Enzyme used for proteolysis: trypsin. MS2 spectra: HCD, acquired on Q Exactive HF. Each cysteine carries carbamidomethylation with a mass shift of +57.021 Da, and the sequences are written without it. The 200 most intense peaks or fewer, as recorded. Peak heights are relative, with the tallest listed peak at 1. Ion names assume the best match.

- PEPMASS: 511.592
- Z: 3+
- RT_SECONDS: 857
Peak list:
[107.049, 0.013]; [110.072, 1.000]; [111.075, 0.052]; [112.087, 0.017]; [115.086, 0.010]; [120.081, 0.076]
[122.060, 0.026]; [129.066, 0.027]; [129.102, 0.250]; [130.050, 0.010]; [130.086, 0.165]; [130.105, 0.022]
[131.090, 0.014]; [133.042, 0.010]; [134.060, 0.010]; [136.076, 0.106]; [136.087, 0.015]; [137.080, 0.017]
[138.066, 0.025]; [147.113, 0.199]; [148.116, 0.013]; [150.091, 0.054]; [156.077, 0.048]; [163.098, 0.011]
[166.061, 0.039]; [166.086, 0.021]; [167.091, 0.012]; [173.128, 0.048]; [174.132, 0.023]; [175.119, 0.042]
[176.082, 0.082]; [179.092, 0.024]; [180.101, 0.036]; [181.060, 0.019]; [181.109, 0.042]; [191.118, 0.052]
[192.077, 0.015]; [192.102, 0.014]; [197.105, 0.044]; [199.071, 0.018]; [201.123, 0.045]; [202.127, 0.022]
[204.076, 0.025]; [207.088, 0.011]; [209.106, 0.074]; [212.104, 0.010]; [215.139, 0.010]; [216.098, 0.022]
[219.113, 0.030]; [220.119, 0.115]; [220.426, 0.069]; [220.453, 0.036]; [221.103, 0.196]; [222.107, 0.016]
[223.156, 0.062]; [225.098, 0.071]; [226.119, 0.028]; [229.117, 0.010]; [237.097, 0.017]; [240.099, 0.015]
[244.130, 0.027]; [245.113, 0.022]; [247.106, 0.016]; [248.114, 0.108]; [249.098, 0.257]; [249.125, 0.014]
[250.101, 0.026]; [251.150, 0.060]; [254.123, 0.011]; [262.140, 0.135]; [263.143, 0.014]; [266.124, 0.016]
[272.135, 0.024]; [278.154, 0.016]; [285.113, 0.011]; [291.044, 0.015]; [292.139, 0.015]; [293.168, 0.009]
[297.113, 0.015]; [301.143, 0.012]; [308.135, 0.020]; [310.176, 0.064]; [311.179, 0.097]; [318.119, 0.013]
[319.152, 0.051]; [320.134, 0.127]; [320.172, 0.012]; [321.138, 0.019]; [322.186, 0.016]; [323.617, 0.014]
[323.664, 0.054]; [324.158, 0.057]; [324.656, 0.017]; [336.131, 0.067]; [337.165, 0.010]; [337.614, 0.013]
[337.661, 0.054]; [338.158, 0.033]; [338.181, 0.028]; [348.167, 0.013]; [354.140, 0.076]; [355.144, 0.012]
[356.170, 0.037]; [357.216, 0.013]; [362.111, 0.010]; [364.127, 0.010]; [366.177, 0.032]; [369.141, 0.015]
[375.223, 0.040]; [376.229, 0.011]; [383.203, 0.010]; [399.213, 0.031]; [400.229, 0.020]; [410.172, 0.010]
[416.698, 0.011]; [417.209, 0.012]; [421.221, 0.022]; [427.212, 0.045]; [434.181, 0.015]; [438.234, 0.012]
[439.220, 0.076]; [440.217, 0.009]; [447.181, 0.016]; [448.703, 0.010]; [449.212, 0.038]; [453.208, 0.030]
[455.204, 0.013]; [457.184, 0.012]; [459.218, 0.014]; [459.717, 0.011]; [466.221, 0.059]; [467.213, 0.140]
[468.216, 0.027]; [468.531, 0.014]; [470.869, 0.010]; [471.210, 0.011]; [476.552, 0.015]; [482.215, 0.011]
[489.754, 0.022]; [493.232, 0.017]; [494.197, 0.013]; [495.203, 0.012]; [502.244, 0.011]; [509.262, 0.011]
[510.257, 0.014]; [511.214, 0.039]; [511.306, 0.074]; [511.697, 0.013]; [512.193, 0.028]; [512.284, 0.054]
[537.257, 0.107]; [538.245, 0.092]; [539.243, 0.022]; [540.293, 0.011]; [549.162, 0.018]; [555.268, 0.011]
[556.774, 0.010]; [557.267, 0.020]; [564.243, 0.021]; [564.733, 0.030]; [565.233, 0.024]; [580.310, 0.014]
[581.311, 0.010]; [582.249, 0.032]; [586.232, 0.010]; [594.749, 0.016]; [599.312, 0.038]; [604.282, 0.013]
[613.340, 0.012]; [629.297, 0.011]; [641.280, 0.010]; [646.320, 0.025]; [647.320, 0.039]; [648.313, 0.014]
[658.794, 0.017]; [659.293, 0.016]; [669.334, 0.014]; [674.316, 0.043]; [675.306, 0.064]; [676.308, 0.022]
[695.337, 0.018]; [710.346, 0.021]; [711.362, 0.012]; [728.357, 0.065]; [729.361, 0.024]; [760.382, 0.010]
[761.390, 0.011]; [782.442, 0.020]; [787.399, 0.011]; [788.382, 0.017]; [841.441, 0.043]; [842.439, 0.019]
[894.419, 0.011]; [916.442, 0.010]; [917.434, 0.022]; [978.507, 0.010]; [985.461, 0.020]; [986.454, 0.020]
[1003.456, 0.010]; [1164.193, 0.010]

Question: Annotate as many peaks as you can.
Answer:
147.113,y1 +K
262.140,y2 +D
375.223,y3 +L
599.312,y5 +SH
728.357,y6 +E
841.441,y7 +I
421.221,y7++
978.507,y8 +H
489.754,y8++
266.124,b2 +QH
337.165,b3 +A
555.268,b5 +FA
129.102,y1-H2O
130.086,y1-NH3
244.130,y2-H2O
245.113,y2-NH3
357.216,y3-H2O
710.346,y6-H2O
356.170,y6-NH3++
248.114,b2-H2O
249.098,b2-NH3
319.152,b3-H2O
320.134,b3-NH3
466.221,b4-H2O
537.257,b5-H2O
538.245,b5-NH3
674.316,b6-H2O
337.661,b6-H2O++
787.399,b7-H2O
788.382,b7-NH3
916.442,b8-H2O
917.434,b8-NH3
459.218,b8-NH3++
502.244,b9-H2O++
191.118,AF-CO internal
197.105,SH-CO internal
201.123,LD-CO internal
207.088,SH-H2O internal
219.113,AF internal
223.156,HI-CO internal
225.098,SH internal
229.117,LD internal
251.150,HI internal
320.172,SHL-H2O internal
322.186,AHI internal
336.131,ESH-H2O internal
338.181,SHL internal
354.140,ESH internal
366.177,HLD internal
427.212,HAFA internal
453.208,SHLD internal
110.072,imm. H
120.081,imm. F
111.075,imm. H 13C
130.105,y1-H2O 13C
131.090,y1-NH3 13C
148.116,y1 13C
250.101,b2-NH3 13C
263.143,y2 13C
321.138,b3-NH3 13C
355.144,ESH internal 13C
376.229,y3 13C
459.717,b8-NH3++ 13C
729.361,y6 13C
842.439,y7 13C

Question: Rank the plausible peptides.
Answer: QHAFAHIESHLDK
Confidence: 99%

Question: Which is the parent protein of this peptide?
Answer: Elongation factor 3A (YEF3, P16521), residues 738 to 750 (not unique: other genes encoding it, 1).

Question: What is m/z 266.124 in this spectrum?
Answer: The signal at m/z 266.124 corresponds to b2, namely the first 2 residues (QH), charge 1+.